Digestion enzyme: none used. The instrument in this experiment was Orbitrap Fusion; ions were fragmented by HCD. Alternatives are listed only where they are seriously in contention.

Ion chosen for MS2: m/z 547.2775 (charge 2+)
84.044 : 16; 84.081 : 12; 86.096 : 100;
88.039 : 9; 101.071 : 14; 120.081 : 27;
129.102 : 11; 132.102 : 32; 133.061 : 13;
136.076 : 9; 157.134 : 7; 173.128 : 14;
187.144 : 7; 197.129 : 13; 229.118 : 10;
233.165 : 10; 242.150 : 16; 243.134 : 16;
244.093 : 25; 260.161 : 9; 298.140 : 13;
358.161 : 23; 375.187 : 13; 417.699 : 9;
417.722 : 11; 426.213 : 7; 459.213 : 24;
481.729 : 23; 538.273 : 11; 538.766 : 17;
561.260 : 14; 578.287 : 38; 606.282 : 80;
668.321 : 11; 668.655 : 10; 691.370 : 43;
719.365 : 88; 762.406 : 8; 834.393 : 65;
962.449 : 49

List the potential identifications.
RMNGFIDQI, confident

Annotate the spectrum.
84.044 is immonium Q-NH3, 86.096 is immonium L/I, 88.039 is immonium D, 101.071 is immonium Q, 120.081 is immonium F, 132.102 is y1, 229.118 is int. ID, 242.150 is y2-H2O, 243.134 is y2-NH3, 244.093 is int. DQ, 260.161 is y2, 358.161 is y3-NH3, 375.187 is y3, 417.699 is b7++, 459.213 is b4, 481.729 is b8++, 538.273 is precursor-H2O++, 538.766 is precursor-NH3++, 578.287 is a5, 606.282 is b5, 691.370 is a6, 719.365 is b6, 834.393 is b7, 962.449 is b8